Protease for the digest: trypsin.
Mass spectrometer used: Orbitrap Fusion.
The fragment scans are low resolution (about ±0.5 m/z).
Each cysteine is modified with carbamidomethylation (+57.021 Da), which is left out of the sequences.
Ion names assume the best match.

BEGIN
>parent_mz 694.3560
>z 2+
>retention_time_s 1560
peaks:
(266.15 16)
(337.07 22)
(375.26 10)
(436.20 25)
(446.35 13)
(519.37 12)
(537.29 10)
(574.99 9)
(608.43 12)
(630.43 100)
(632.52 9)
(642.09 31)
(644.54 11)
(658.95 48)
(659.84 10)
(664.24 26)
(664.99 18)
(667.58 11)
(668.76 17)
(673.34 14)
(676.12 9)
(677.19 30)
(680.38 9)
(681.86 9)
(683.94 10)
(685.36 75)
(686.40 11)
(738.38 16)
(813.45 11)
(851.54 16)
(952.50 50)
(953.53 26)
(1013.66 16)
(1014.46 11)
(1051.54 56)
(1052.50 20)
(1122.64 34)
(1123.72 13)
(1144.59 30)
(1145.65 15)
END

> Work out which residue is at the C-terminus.
K, that is, lysine.

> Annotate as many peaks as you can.
y3 +MPK 375.26, y4 +A 446.35, y6 +YE 738.38, y7 +I 851.54, y8 +T 952.50, y9 +V 1051.54, y10 +A 1122.64, y11(2+) +H 630.43, y12(2+) +G 658.95, b3 +AGH 266.15, b4 +A 337.07, b5 +V 436.20, b6 +T 537.29, b8 +IY 813.45, b10 +EA 1013.66, b11 +M 1144.59, b6-H2O 519.37, prec-H2O(2+) 685.36, y8 isotope 953.53, y9 isotope 1052.50, y10 isotope 1123.72, b11 isotope 1145.65

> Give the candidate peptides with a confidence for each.
AGHAVTIYEAMPK, 0.99

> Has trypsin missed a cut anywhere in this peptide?
No missed cleavages.

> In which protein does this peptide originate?
NAD(P)-binding protein (PTZ04_05920, A0ABT5UP82), residues 214 to 226; it is shared, with other genes numbering 2.